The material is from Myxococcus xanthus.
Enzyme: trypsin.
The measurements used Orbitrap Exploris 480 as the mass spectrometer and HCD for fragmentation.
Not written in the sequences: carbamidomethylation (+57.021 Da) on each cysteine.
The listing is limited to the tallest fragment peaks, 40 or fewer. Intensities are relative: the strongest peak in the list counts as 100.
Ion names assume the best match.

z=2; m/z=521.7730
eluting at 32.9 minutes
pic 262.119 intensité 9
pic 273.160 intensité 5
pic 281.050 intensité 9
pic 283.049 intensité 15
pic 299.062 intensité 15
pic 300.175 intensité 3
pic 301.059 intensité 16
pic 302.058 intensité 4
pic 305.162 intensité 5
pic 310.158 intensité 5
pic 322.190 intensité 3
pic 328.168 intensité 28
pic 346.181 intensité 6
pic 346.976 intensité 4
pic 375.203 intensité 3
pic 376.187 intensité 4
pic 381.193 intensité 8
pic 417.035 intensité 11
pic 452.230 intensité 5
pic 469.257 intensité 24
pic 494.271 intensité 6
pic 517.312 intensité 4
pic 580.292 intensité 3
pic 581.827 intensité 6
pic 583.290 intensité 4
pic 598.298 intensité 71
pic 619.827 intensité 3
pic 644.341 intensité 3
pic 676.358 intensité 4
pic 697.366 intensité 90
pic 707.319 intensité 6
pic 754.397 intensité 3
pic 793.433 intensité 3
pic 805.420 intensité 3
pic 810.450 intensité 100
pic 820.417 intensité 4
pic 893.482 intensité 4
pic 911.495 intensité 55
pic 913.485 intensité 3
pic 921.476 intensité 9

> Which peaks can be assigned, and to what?
y2+ +FR (322.190), y3+ +F (469.257), y4+ +E (598.298), y5+ +V (697.366), y6+ +L (810.450), y7+ +T (911.495), b3+ +MTL (346.181), y2-NH3+ (305.162), y3-NH3+ (452.230), y4-H2O+ (580.292), y6-NH3+ (793.433), y7-H2O+ (893.482), b3-H2O+ (328.168), VEF internal (376.187)

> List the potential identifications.
MTLVEFFR, 0.99